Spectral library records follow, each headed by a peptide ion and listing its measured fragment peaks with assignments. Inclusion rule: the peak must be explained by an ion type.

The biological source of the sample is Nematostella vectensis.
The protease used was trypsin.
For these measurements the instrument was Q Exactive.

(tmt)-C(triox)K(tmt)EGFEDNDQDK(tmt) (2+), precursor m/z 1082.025
{230.169, 999} <tag ion>
{376.274, 619} <y1>
{381.163, 53} <b1>
{491.301, 101} <y2>
{602.333, 44} <y3-17>
{619.358, 285} <y3>
{710.424, 47} <a2>
{734.387, 45} <y4>
{738.418, 163} <b2>
{839.463, 69} <a3>
{848.426, 205} <y5>
{867.458, 208} <b3>
{883.440, 42} <y11-17^2>
{891.947, 143} <y11^2>
{924.485, 103} <b4>
{963.450, 96} <y6>
{1043.558, 73} <a5>
{1071.549, 54} <b5>
{1075.479, 34} <y7-17>
{1092.491, 81} <y7>
{1200.594, 57} <b6>
{1239.557, 47} <y8>
{1296.584, 143} <y9>
{1315.618, 67} <b7>
{1408.616, 66} <y10-17>
{1425.624, 83} <y10>
{1544.677, 47} <b9>
Est. probability: 0.90

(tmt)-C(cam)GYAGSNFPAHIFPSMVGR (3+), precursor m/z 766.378
{110.071, 999} <imm(H)>
{120.081, 528} <imm(F)>
{136.076, 47} <imm(Y)>
{158.092, 38} <y1-17>
{175.119, 127} <y1>
{223.155, 127} <int(HI-28)>
{230.170, 533} <tag ion>
{251.150, 75} <int(HI)>
{306.156, 95} <int(PAH)>
{316.131, 39} <int(PSM)>
{390.200, 49} <b1>
{549.279, 39} <y5>
{610.283, 141} <b3>
{629.305, 44} <y6-17>
{646.332, 303} <y6>
{681.320, 117} <b4>
{793.400, 496} <y7>
{807.364, 63} <b6-18>
{825.374, 116} <b6>
{906.484, 287} <y8>
{911.421, 48} <a7>
{921.404, 43} <b7-18>
{939.417, 399} <b7>
{1043.544, 163} <y9>
{1058.491, 104} <a8>
{1086.487, 299} <b8>
{1114.581, 84} <y10>
{1211.633, 207} <y11>
{1254.575, 158} <b10>
{1391.632, 68} <b11>
Est. probability: 0.99

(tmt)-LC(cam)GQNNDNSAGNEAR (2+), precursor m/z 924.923
{112.087, 85} <imm(R-17)>
{158.092, 102} <y1-17>
{175.119, 544} <y1>
{229.129, 60} <y2-17>
{230.169, 999} <tag ion>
{246.155, 568} <y2>
{315.258, 343} <a1>
{343.253, 525} <b1>
{375.198, 39} <y3>
{472.214, 68} <y4-17>
{475.289, 133} <a2>
{503.283, 290} <b2>
{529.234, 53} <y5-17>
{546.261, 110} <y5>
{560.303, 100} <b3>
{660.368, 130} <a4>
{688.363, 197} <b4>
{704.331, 111} <y7>
{774.408, 39} <a5>
{801.347, 90} <y8-17>
{802.408, 132} <b5>
{818.372, 891} <y8>
{915.917, 181} <precursor-18^2>
{933.398, 97} <y9>
{1014.454, 71} <b7-17>
{1030.414, 45} <y10-17>
{1031.474, 523} <b7>
{1047.439, 112} <y10>
{1144.457, 50} <y11-17>
{1145.519, 135} <b8>
{1161.486, 143} <y11>
{1204.551, 40} <a9>
{1214.540, 51} <b9-18>
{1232.549, 174} <b9>
{1289.545, 60} <y12>
{1303.583, 100} <b10>
{1346.566, 268} <y13>
{1360.604, 64} <b11>
{1474.639, 49} <b12>
{1489.562, 78} <y14-17>
{1506.596, 399} <y14>
{1603.691, 109} <b13>
Est. probability: 0.99

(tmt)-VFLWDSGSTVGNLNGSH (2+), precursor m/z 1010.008
{110.071, 597} <imm(H)>
{120.080, 29} <imm(F)>
{156.076, 999} <y1>
{159.091, 32} <imm(W)>
{172.071, 56} <int(GN)>
{225.097, 105} <y2-18>
{228.133, 35} <int(NL)>
{230.169, 624} <tag ion>
{243.108, 200} <y2>
{282.118, 57} <y3-18>
{285.153, 25} <int(GNL)>
{300.128, 151} <y3>
{301.242, 192} <a1>
{329.237, 272} <b1>
{397.144, 45} <y4-17>
{414.171, 145} <y4>
{448.309, 33} <a2>
{476.305, 327} <b2>
{527.253, 56} <y5>
{561.393, 42} <a3>
{589.389, 254} <b3>
{681.292, 38} <y7-17>
{698.317, 89} <y7>
{747.470, 25} <a4>
{775.467, 84} <b4>
{890.492, 226} <b5>
{977.520, 55} <b6>
{1034.542, 56} <b7>
{1093.574, 33} <a8>
{1121.567, 72} <b8>
{1204.608, 66} <b9-18>
{1222.618, 30} <b9>
{1321.679, 33} <b10>
Est. probability: 0.99